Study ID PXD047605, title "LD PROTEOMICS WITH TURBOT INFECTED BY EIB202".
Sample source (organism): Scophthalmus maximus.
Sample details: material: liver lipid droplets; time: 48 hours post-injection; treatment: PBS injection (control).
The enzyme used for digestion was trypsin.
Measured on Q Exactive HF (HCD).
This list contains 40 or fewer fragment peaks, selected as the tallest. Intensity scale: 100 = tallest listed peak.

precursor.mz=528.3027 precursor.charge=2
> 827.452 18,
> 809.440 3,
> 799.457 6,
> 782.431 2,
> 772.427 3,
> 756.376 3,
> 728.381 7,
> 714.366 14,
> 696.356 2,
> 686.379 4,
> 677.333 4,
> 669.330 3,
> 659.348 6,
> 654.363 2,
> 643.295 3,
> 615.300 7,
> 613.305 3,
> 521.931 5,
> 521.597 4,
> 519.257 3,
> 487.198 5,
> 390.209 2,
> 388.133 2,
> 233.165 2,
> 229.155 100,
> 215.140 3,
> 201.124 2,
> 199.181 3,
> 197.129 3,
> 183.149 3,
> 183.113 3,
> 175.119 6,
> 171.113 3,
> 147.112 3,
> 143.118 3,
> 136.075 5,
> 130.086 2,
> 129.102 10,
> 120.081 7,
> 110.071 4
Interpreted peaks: y2 (229.155), b5 (615.300), b6 (714.366), b7 (827.452), b6-18 (696.356), b7-18 (809.440), a7 (799.457), EEE internal (388.133)
Likeliest peptide: VKEEEVIPL, 0.60
Measured neutral mass: 1054.591 Da